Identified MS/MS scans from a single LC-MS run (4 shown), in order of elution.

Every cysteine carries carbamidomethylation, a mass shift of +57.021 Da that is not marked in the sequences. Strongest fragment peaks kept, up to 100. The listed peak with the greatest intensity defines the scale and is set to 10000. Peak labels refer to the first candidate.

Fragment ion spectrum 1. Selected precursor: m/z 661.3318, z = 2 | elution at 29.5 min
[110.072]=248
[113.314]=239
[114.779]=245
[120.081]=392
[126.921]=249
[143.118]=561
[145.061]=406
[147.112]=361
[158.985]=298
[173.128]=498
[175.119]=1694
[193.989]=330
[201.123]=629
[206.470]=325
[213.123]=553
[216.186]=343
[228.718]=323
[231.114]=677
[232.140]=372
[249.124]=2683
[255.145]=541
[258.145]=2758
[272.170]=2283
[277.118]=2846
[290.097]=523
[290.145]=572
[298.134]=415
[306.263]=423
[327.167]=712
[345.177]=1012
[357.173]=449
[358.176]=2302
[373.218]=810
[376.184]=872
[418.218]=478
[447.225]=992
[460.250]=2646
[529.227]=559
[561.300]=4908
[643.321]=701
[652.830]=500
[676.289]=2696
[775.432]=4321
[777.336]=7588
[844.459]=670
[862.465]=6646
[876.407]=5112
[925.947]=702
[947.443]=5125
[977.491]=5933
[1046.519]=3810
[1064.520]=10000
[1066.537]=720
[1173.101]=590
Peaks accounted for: 175.12 y(1) +R | 272.17 y(2) +P | 373.22 y(3) +T | 460.25 y(4) +S | 561.30 y(5) +T | 775.43 y(7) +LT | 862.47 y(8) +S | 977.49 y(9) +D | 1064.52 y(10) +S | 145.06 b(2) +SG | 258.15 b(3) +L | 345.18 b(4) +S | 255.15 y(2)-NH3 | 844.46 y(8)-H2O | 1046.52 y(10)-H2O | 327.17 b(4)-H2O | 529.23 b(6)-H2O | 173.13 int(LS-CO) | 201.12 int(LS) | 290.10 int(SDS)
What it could be:
1. SGLSDSLTTSTPR (secure, 99%)
Theoretical neutral mass: 1320.6521 Da
Order taken from the database: S1-G2, L7-T8

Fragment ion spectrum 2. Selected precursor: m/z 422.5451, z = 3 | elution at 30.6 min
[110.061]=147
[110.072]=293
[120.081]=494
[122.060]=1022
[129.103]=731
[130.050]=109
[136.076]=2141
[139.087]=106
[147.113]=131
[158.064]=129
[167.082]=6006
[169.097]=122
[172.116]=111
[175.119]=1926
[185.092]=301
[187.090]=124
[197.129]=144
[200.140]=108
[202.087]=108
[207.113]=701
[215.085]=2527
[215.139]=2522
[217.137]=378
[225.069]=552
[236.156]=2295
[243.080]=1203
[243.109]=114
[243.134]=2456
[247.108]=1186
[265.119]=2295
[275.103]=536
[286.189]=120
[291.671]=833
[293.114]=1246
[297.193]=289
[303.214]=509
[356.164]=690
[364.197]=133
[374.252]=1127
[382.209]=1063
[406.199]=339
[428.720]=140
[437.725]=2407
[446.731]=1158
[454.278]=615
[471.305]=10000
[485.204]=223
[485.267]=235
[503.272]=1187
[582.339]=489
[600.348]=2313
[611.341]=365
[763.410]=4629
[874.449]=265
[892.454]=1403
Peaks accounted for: 175.12 y(1) +R | 303.21 y(2) +K | 374.25 y(3) +A | 471.31 y(4) +P | 236.16 y(4) 2+ | 600.35 y(5) +E | 763.41 y(6) +Y | 382.21 y(6) 2+ | 892.45 y(7) +E | 446.73 y(7) 2+ | 503.27 y(8) 2+ +L | 130.05 b(1) +[Acetyl]-S | 286.19 y(2)-NH3 | 454.28 y(4)-NH3 | 582.34 y(5)-H2O | 291.67 y(5)-H2O 2+ | 874.45 y(7)-H2O | 437.73 y(7)-H2O 2+ | 243.08 b(2)-H2O | 356.16 b(3)-H2O | 485.20 b(4)-H2O | 169.10 int(PA) | 200.14 int(AK) | 215.14 int(LE-CO) | 243.13 int(LE) | 265.12 int(EY-CO) | 275.10 int(EY-H2O) | 293.11 int(EY) | 297.19 int(PAK) | 406.20 int(LEY) | 136.08 Imm-Y
What it could be:
1. [Acetyl]-SMLEYEPAKR (secure, 99%)
Theoretical neutral mass: 1264.6122 Da
Order taken from the database: none

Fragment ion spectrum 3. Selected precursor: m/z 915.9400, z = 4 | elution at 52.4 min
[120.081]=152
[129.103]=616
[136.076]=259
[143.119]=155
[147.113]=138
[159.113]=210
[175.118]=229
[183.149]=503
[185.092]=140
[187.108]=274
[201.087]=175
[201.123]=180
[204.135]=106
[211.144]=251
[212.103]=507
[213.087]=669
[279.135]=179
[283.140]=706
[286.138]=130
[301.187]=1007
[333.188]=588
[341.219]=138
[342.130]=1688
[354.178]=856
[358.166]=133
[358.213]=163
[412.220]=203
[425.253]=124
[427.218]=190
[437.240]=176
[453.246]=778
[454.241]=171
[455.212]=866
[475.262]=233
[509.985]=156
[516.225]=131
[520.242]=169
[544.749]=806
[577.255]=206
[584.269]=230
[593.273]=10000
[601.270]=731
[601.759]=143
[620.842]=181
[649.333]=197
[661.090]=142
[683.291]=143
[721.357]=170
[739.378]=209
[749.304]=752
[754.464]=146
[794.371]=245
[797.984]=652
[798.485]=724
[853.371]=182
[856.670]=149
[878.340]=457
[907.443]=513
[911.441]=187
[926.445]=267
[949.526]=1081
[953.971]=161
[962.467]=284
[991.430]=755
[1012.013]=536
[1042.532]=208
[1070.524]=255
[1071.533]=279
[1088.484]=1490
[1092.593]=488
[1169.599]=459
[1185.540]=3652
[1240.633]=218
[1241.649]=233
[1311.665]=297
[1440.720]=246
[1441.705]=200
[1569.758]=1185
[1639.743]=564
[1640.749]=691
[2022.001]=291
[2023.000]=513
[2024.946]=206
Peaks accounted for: 175.12 y(1) +R | 333.19 y(3) +AS | 577.26 y(5) +ED | 749.30 y(7) +GD | 878.34 y(8) +E | 991.43 y(9) +L | 1088.48 y(10) +P | 544.75 y(10) 2+ | 1185.54 y(11) +P | 593.27 y(11) 2+ | 1639.74 y(15) | 1070.52 b(10) | 1169.60 b(11) +V | 1240.63 b(12) +A | 1311.67 b(13) +A | 1440.72 b(14) +E | 1569.76 b(15) +E | 926.45 b(18) 2+ +PNA | 2022.00 b(20) +AV | 584.27 y(11)-H2O 2+ | 1042.53 a(10) | 911.44 precursor-H2O 4+ | 183.15 int(IP-CO) | 185.09 int(PD-CO) | 201.09 int(AE) | 211.14 int(IP) | 212.10 int(PN) | 213.09 int(PD) | 283.14 int(PNA) | 286.14 int(GID) | 341.22 int(LGLG) | 342.13 int(PDE) | 354.18 int(PNAA) | 437.24 int(EIPP) | 453.25 int(PNAAV) | 455.21 int(PDEI) | 1071.53 b(10) isotope | 1640.75 y(15) isotope | 2023.00 b(20) isotope
What it could be:
1. KLGLGIDEDEVAAEEPNAAVPDEIPPLEGDEDASR (probable, 90%)
Theoretical neutral mass: 3659.7326 Da
Order taken from the database: K1-E10, P16-A18, A19-V20, P21-I24, G29-D30, E31-D32, A33-S34

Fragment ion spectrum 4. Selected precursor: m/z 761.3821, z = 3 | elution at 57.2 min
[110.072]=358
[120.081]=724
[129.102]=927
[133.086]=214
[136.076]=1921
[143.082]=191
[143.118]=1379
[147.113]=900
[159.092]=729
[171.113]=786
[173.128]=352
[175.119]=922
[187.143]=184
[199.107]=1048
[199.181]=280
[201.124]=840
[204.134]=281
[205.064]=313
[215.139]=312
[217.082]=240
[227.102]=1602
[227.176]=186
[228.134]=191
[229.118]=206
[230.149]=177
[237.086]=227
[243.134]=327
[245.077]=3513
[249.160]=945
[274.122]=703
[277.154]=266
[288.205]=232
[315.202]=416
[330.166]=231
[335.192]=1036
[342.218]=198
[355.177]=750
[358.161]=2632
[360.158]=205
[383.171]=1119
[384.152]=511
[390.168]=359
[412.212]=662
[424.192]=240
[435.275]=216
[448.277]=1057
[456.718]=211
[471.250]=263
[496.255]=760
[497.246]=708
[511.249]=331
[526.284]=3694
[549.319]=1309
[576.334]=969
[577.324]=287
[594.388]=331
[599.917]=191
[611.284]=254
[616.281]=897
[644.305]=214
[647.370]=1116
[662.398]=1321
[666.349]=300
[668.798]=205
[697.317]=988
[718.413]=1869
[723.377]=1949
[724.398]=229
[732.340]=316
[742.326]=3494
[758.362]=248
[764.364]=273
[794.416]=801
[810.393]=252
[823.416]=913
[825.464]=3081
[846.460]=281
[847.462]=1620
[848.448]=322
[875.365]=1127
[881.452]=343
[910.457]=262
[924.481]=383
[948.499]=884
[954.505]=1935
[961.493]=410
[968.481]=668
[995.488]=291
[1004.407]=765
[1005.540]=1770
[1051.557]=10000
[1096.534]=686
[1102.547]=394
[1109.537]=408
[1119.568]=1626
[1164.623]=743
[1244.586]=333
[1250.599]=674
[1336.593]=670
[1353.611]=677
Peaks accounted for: 175.12 y(1) +R | 288.21 y(2) +I | 435.28 y(3) +F | 549.32 y(4) +N | 662.40 y(5) +L | 825.46 y(6) +Y | 954.51 y(7) +E | 1051.56 y(8) +P | 526.28 y(8) 2+ | 227.18 b(2) +LI | 199.18 a(2) | 360.16 int(IMD) | 390.17 int(PEY) | 764.36 int(PEYLNF) | 120.08 Imm-F | 136.08 Imm-Y
What it could be:
1. LIMDNCEELIPEYLNFIR (secure, 99%)
Theoretical neutral mass: 2281.1123 Da
Order taken from the database: M3-I10

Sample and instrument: Sampled organism(s): Homo sapiens. The peptide ions were fragmented by HCD.